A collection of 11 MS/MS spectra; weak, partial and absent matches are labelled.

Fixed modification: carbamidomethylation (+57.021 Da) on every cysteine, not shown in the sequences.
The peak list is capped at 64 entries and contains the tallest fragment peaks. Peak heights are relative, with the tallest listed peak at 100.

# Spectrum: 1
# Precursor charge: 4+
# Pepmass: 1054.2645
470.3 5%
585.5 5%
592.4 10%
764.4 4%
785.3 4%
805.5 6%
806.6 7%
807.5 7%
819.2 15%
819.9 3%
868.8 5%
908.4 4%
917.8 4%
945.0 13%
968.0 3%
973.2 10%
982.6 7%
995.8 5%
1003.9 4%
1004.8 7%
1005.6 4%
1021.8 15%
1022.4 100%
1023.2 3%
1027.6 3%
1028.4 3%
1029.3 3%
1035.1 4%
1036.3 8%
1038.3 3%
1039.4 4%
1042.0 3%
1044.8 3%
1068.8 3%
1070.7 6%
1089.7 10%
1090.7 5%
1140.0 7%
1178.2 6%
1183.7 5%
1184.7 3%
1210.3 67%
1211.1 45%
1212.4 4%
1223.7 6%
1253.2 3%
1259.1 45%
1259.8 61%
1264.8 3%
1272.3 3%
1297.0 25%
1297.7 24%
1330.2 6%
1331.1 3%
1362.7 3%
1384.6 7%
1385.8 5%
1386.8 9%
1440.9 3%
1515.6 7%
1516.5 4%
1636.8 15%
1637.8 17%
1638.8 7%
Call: GAPVIFPDEYDEKPNDASKPLIMDEEKPPMPPPQYTR as its M+2 isotope
Probability: 75%
Not ruled out: GAPVIFPDEYDEKPN(+0.98)DASKPLIMDEEKPPMPPPQYTR as its M+1 isotope (confidence 5%); none of these (confidence 20%)
Neutral mass: 4213.029 Da (M+2 peak)
Ions assigned, taking the likeliest candidate:
* 1183.7 = y10
* 592.4 = y10++
* 1021.8 = y17++
* 1210.3 = y31+++
* 1259.1 = y32+++
* 1297.0 = y33+++
* 585.5 = b6
* 1089.7 = b10
* 973.2 = b18++
* 1264.8 = b23++
* 1386.8 = b25++
* 1090.7 = b10 13C
* 1184.7 = y10 13C

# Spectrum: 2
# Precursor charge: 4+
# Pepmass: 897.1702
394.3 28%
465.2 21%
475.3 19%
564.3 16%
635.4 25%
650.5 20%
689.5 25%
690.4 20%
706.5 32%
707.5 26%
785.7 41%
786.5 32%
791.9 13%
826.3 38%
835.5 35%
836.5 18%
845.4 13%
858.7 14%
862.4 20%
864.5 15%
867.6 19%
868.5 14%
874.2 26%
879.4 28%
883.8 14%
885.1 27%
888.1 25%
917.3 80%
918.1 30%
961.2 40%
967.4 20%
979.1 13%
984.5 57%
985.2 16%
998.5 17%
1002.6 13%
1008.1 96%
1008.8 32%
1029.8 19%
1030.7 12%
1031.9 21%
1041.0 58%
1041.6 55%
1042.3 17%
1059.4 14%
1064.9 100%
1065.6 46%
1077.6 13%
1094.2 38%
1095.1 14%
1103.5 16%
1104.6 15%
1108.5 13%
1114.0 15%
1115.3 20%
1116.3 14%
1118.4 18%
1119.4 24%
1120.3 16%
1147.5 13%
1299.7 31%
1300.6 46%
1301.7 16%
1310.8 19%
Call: WIDVHDPATNEVVTRVPESTQDEMEAAVASCK as its M+1 isotope
Probability: 50%
Not ruled out: WIDVHDPATN(+0.98)EVVTRVPESTQDEMEAAVASCK (confidence 15%); WIDVHDPATNEVVTR(+0.98)VPESTQDEMEAAVASCK (confidence 10%); WIDVHDPATNEVVTRVPESTQ(+0.98)DEMEAAVASCK (confidence 5%); none of these (confidence 20%)
Neutral mass: 3584.652 Da (M+1 peak)
Ions assigned, taking the likeliest candidate:
* 394.3 = y3
* 465.2 = y4
* 564.3 = y5
* 635.4 = y6
* 706.5 = y7
* 835.5 = y8
* 979.1 = y27+++
* 867.6 = b15++
* 917.3 = b16++
* 874.2 = b23+++
* 984.5 = b26+++
* 1008.1 = b27+++
* 1041.0 = b28+++
* 1077.6 = y10-H2O
* 1115.3 = b20-H2O++
* 689.5 = b12++ or y7-NH3
* 1064.9 = b29+++ or b19-H2O++
* 836.5 = y8 13C

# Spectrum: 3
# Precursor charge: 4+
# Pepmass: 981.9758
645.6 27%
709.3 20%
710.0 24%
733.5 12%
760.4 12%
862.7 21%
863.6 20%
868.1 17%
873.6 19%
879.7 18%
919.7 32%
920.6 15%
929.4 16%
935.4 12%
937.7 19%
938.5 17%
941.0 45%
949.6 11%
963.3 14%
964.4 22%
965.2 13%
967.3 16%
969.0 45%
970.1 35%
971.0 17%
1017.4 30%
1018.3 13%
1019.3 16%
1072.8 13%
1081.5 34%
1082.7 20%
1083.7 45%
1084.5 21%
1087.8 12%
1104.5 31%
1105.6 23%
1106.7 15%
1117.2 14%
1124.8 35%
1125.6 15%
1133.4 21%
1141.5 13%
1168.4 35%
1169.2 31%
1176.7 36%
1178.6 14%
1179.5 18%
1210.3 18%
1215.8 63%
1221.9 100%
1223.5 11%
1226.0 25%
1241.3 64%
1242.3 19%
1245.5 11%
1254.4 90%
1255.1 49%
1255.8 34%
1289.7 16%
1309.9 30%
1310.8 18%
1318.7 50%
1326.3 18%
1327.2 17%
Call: YVENAREELGQQGDSSQTEEVDEEN(+0.98)KSLIWTLVK
Probability: 60%
Not ruled out: YVENAREELGQQGDSSQTEEVDEENKSLIWTLVK as its M+1 isotope (confidence 25%); none of these (confidence 15%)
Neutral mass: 3923.874 Da
Ions assigned, taking the likeliest candidate:
* 1087.8 = y9
* 1017.4 = y17++
* 1081.5 = y18++
* 1168.4 = y20++
* 1226.0 = y21++
* 1318.7 = y23++
* 879.7 = y23+++
* 1221.9 = y32+++
* 733.5 = b6
* 1104.5 = b9
* 1289.7 = b11
* 645.6 = b11++
* 1255.1 = y22++ or y33+++
* 1105.6 = b9 13C

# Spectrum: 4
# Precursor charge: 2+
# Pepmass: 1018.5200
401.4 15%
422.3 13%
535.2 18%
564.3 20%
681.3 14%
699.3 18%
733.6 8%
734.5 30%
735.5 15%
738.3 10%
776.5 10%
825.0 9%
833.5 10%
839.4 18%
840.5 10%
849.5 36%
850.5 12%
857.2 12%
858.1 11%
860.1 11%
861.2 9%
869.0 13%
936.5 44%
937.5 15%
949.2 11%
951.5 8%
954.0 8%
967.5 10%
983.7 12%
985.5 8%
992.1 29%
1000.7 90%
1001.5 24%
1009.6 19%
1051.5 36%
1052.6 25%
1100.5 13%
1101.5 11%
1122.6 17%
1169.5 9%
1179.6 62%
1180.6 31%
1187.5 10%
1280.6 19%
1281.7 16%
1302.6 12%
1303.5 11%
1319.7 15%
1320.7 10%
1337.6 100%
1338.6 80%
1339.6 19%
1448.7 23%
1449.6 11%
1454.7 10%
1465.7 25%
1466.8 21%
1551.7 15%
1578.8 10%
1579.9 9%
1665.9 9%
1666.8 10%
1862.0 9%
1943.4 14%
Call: EGLASLQGTGADSN(+0.98)GLYLIR
Probability: 98%
Not ruled out: -
Molecular formula: C87H142N24O32
Precursor error: +1.6 ppm
Backbone bonds with an ion: 16 of 19
Neutral mass: 2035.025 Da
Residues whose order the peaks leave open: G2-L3, G15-L16
Ions assigned:
* 401.4 = y3
* 564.3 = y4
* 734.5 = y6
* 849.5 = y7
* 936.5 = y8
* 1051.5 = y9
* 1122.6 = y10
* 1179.6 = y11
* 1280.6 = y12
* 1337.6 = y13
* 1465.7 = y14
* 733.6 = y14++
* 1578.8 = y15
* 1665.9 = y16
* 833.5 = y16++
* 869.0 = y17++
* 954.0 = y19++
* 699.3 = b7
* 985.5 = b11
* 1100.5 = b12
* 1187.5 = b13
* 1302.6 = b14
* 1862.0 = b19
* 1319.7 = y13-H2O
* 1448.7 = y14-NH3
* 860.1 = y17-H2O++
* 681.3 = b7-H2O
* 738.3 = b8-H2O
* 839.4 = b9-H2O
* 967.5 = b11-H2O
* 1169.5 = b13-H2O
* 1454.7 = b16-H2O
* 1009.6 = p-H2O++
* 735.5 = y6 13C
* 840.5 = b9-H2O 13C
* 850.5 = y7 13C
* 937.5 = y8 13C
* 1052.6 = y9 13C
* 1101.5 = b12 13C
* 1180.6 = y11 13C
* 1281.7 = y12 13C
* 1303.5 = b14 13C
* 1320.7 = y13-H2O 13C
* 1338.6 = y13 13C
* 1449.6 = y14-NH3 13C
* 1466.8 = y14 13C
* 1579.9 = y15 13C
* 1666.8 = y16 13C

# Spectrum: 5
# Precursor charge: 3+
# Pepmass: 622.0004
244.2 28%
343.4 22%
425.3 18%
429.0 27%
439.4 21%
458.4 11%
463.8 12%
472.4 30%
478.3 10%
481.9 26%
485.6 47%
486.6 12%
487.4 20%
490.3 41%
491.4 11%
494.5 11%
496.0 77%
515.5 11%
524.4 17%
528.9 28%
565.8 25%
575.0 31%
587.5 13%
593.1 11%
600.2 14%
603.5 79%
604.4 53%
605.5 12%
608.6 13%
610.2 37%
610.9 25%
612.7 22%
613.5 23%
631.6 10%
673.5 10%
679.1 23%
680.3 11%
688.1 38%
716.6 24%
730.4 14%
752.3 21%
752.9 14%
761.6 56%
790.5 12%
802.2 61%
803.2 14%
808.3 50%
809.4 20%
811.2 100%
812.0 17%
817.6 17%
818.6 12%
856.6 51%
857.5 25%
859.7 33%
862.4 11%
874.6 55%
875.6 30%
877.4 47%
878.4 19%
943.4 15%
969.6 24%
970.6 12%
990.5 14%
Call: KQDN(+0.98)GEGFLGTIIFVPK
Probability: 85%
Not ruled out: KQ(+0.98)DNGEGFLGTIIFVPK (confidence 5%)
Molecular formula: C86H134N20O26
Precursor error: +0.8 ppm
Backbone bonds with an ion: 10 of 16
Neutral mass: 1862.979 Da
Residues whose order the peaks leave open: K1-G7
Ions assigned, taking the likeliest candidate:
* 244.2 = y2
* 343.4 = y3
* 490.3 = y4
* 603.5 = y5
* 716.6 = y6
* 817.6 = y7
* 874.6 = y8
* 494.5 = y9++
* 730.4 = b7
* 877.4 = b8
* 439.4 = b8++
* 990.5 = b9
* 496.0 = b9++
* 524.4 = b10++
* 575.0 = b11++
* 631.6 = b12++
* 688.1 = b13++
* 761.6 = b14++
* 811.2 = b15++
* 859.7 = b16++
* 565.8 = b11-H2O++
* 679.1 = b13-H2O++
* 491.4 = y4 13C
* 875.6 = y8 13C
* 878.4 = b8 13C

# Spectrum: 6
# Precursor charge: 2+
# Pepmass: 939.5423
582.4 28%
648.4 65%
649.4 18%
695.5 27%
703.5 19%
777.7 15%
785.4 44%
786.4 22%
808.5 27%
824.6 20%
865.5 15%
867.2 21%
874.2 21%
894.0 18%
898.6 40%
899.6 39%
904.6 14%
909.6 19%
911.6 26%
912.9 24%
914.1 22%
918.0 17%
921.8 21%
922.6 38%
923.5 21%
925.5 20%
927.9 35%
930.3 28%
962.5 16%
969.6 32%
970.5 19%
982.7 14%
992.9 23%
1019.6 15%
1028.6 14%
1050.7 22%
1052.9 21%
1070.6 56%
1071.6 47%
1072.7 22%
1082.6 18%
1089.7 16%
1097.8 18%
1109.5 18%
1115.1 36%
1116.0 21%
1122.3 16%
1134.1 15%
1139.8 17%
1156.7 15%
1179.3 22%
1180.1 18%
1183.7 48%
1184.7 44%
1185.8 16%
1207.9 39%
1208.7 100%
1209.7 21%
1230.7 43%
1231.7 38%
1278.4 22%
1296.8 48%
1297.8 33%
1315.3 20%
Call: PAGVSAVIITALHPLGYAK
Probability: 90%
Not ruled out: -
Molecular formula: C88H144N22O23
Precursor error: -3.9 ppm
Backbone bonds with an ion: 8 of 18
Neutral mass: 1877.070 Da
Residues whose order the peaks leave open: P1-V4, S5-V7, P14-K19
Ions assigned:
* 648.4 = y6
* 785.4 = y7
* 898.6 = y8
* 969.6 = y9
* 1070.6 = y10
* 1183.7 = y11
* 1296.8 = y12
* 777.7 = y15++
* 582.4 = b7
* 695.5 = b8
* 808.5 = b9
* 909.6 = b10
* 1230.7 = b13
* 962.5 = b11-H2O
* 649.4 = y6 13C
* 786.4 = y7 13C
* 970.5 = y9 13C
* 1071.6 = y10 13C
* 1184.7 = y11 13C
* 1231.7 = b13 13C
* 1297.8 = y12 13C

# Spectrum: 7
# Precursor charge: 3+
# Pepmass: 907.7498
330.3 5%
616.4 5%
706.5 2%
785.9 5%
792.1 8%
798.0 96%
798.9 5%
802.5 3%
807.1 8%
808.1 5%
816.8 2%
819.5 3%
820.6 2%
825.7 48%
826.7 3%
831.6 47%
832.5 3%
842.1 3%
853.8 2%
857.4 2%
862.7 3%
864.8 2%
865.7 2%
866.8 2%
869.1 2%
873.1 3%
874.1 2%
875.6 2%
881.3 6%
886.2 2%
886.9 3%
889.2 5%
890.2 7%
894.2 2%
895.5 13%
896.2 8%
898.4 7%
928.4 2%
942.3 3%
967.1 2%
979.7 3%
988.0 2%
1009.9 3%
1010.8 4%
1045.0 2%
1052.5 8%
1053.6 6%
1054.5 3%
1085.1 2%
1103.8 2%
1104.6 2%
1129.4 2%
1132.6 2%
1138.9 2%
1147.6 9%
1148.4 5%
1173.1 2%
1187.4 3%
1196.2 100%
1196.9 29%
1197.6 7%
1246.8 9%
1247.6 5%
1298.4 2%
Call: DLTPSTSYTFEFTGESDAGEGQPKR as its M+1 isotope
Probability: 90%
Not ruled out: -
Molecular formula: C117H174N30O45
Backbone bonds with an ion: 4 of 24
Neutral mass: 2720.228 Da (M+1 peak)
Residues whose order the peaks leave open: D1-L2, S5-S7, Y8-R25
Ions assigned:
* 1009.9 = y18++
* 1147.6 = y21++
* 1196.2 = y22++
* 798.0 = y22+++
* 1246.8 = y23++
* 831.6 = y23+++
* 330.3 = b3

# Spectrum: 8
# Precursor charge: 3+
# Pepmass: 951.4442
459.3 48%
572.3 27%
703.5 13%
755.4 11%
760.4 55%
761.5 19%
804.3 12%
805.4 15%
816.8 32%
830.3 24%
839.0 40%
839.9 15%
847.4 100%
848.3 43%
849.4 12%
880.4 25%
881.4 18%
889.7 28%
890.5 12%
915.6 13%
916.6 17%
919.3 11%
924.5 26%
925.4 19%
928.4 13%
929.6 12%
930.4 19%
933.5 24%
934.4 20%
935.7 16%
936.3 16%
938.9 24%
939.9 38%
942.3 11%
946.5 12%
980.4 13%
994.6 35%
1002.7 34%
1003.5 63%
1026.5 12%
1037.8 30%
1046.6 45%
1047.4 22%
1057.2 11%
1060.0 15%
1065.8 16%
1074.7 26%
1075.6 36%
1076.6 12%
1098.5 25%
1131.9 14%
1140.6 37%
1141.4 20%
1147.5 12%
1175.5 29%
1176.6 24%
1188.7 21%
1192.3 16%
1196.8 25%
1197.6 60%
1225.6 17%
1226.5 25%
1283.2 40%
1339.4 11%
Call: ITNDAREDEM(+15.99)EENLTQVSGMLGNLR as its M+1 isotope
Probability: 35%
Not ruled out: ITNDAR(+0.98)EDEM(+15.99)EENLTQVSGMLGNLR (confidence 25%); ITN(+0.98)DAREDEM(+15.99)EENLTQVSGMLGNLR (confidence 20%); ITNDAREDEM(+15.99)EEN(+0.98)LTQVSGMLGNLR (confidence 5%); none of these (confidence 15%)
Neutral mass: 2851.311 Da (M+1 peak)
Ions assigned, taking the likeliest candidate:
* 459.3 = y4
* 572.3 = y5
* 703.5 = y6
* 760.4 = y7
* 847.4 = y8
* 946.5 = y9
* 1175.5 = y11
* 839.0 = b14++
* 889.7 = b15++
* 1002.7 = b17++
* 1046.6 = b18++
* 1140.6 = b20++
* 1225.6 = b22++
* 1339.4 = b24++
* 1026.5 = y18++ or b9-H2O
* 761.5 = y7 13C
* 848.3 = y8 13C
* 1176.6 = y11 13C

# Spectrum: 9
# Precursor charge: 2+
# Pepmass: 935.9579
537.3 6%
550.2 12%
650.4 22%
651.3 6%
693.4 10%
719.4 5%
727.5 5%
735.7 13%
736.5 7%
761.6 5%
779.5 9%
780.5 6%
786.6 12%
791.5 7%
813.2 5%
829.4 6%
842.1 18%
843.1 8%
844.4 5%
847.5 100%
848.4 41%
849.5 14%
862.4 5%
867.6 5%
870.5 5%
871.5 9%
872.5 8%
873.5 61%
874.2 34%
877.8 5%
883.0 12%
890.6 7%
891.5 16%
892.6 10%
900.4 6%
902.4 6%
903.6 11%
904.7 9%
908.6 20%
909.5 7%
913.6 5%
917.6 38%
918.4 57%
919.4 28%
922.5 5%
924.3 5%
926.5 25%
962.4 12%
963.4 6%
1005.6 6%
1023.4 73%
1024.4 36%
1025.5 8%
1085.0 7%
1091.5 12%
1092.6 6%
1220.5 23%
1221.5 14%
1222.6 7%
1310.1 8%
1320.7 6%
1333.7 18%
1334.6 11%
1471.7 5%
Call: VAQTHLEEDPSICGSVK as its M+1 isotope
Probability: 99%
Not ruled out: -
Molecular formula: C78H128N22O29S
Backbone bonds with an ion: 8 of 16
Neutral mass: 1869.901 Da (M+1 peak)
Residues whose order the peaks leave open: V1-Q3, P10-I12, C13-K17
Ions assigned:
* 550.2 = y5
* 847.5 = y8
* 962.4 = y9
* 1091.5 = y10
* 1220.5 = y11
* 1333.7 = y12
* 735.7 = y13++
* 786.6 = y14++
* 537.3 = b5
* 650.4 = b6
* 779.5 = b7
* 908.6 = b8
* 1023.4 = b9
* 1320.7 = b12
* 829.4 = y8-H2O
* 890.6 = b8-H2O
* 1005.6 = b9-H2O
* 926.5 = p-H2O++
* 651.3 = b6 13C
* 780.5 = b7 13C
* 848.4 = y8 13C
* 909.5 = b8 13C
* 963.4 = y9 13C
* 1024.4 = b9 13C
* 1221.5 = y11 13C
* 1334.6 = y12 13C

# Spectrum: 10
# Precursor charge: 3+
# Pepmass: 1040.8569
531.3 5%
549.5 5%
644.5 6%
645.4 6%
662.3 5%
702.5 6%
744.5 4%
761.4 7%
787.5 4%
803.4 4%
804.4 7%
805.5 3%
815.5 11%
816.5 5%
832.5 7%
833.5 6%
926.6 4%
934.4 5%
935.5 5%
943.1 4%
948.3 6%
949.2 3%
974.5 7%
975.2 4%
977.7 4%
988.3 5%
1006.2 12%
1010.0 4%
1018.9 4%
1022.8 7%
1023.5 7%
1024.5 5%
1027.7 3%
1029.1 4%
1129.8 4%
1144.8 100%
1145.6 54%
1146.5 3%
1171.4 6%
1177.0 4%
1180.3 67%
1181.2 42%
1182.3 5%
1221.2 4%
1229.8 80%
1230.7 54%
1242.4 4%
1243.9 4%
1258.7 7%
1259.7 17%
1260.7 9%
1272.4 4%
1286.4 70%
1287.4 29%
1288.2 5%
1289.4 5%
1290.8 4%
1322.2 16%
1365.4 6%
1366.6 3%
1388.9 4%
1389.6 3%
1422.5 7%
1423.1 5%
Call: YINSAIVAPDAFDIINVEADKQLSN(+0.98)DQR
Probability: 35%
Not ruled out: YINSAIVAPDAFDIINVEADKQ(+0.98)LSNDQR (confidence 20%); YINSAIVAPDAFDIINVEADKQLSNDQ(+0.98)R (confidence 15%); YINSAIVAPDAFDIIN(+0.98)VEADKQLSNDQR (confidence 10%); none of these (confidence 20%)
Neutral mass: 3119.549 Da
Ions assigned, taking the likeliest candidate:
* 1144.8 = y20++
* 1180.3 = y21++
* 1229.8 = y22++
* 1322.2 = y24++
* 662.3 = b6
* 761.4 = b7
* 832.5 = b8
* 531.3 = b5-H2O
* 815.5 = b8-NH3
* 816.5 = b8-NH3 13C

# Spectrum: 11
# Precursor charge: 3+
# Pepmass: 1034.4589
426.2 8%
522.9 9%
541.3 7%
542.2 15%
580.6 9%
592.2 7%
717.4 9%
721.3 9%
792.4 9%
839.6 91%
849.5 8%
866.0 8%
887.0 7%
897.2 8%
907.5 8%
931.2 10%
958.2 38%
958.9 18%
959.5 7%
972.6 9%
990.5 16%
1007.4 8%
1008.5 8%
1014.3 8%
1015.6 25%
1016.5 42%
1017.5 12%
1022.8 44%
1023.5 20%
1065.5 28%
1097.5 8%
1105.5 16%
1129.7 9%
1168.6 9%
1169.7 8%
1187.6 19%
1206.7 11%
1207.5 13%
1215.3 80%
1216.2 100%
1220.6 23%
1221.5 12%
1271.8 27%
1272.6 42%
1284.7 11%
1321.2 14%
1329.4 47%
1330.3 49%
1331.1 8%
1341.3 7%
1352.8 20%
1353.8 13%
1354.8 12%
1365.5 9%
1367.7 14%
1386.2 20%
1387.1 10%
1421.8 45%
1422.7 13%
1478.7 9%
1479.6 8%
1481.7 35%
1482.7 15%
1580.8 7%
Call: QMAIDIGNEVDGQN(+0.98)DLIDDIGDHMDQTK
Probability: 60%
Not ruled out: QMAIDIGNEVDGQNDLIDDIGDHMDQ(+0.98)TK (confidence 10%); QMAIDIGNEVDGQ(+0.98)NDLIDDIGDHMDQTK (confidence 10%); none of these (confidence 20%)
Neutral mass: 3100.355 Da
Ions assigned, taking the likeliest candidate:
* 931.2 = y8
* 522.9 = y9++
* 580.6 = y10++
* 866.0 = y15++
* 958.2 = y17++
* 1065.5 = y19++
* 1215.3 = y22++
* 1329.4 = y24++
* 887.0 = y24+++
* 1386.2 = y25++
* 1421.8 = y26++
* 1206.7 = y22-H2O++
* 426.2 = b4-H2O
* 541.3 = b5-H2O
* 542.2 = b5-NH3
* 1168.6 = b11-H2O
* 792.4 = b15-H2O++
* 1105.5 = b21-H2O++
* 1169.7 = b11-H2O 13C

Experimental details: Source organism: Magallana gigas. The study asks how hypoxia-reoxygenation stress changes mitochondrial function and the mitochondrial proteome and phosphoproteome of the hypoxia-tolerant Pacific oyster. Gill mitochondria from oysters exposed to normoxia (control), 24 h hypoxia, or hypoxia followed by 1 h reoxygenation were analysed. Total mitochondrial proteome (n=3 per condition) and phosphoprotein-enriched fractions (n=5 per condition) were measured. Peptides were produced with trypsin as the protease. Fragment tolerance: 0.5 m/z.